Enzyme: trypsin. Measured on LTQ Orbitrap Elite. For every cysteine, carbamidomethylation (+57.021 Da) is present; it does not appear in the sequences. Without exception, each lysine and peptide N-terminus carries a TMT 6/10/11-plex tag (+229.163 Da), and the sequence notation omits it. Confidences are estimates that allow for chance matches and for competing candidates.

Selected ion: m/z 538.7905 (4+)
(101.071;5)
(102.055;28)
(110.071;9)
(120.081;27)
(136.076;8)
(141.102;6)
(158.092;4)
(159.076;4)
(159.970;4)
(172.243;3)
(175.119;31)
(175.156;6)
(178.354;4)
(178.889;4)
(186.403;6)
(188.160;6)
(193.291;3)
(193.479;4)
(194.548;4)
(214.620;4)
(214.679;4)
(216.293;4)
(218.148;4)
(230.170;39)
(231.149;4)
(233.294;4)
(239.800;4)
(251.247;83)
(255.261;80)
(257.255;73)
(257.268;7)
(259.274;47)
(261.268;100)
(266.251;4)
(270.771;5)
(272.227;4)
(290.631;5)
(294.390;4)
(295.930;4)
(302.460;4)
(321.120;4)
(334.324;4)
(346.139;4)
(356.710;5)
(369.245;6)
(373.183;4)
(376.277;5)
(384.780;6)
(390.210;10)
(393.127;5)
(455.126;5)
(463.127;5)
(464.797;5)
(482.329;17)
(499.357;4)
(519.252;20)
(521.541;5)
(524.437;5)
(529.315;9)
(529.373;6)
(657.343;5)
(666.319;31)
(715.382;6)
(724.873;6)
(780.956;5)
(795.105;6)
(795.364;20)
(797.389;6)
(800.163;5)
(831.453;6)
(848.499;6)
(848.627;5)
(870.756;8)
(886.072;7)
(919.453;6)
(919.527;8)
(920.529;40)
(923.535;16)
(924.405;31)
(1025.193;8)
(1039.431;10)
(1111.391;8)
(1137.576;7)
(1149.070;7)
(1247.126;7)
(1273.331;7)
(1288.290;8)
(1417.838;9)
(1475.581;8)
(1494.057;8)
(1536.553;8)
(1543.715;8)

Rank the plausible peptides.
RLQEKDEEFENTR - 99%

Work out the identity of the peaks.
101.07: immonium Q
102.06: immonium E
120.08: immonium F
158.09: y1-NH3+
175.12: y1+
230.17: intact tag
373.18: y3-NH3+
390.21: y3+
482.33: b2-NH3+
499.36: b2+
519.25: y4+
666.32: y5+
795.36: y6+
924.41: y7+
1039.43: y8+

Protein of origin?
Myosin heavy chain 6/7 (MGAL_10B051510, A0A8B6GIC2), residues 1577 to 1589; the same sequence is also encoded elsewhere (other genes: 2).

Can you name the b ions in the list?
b2.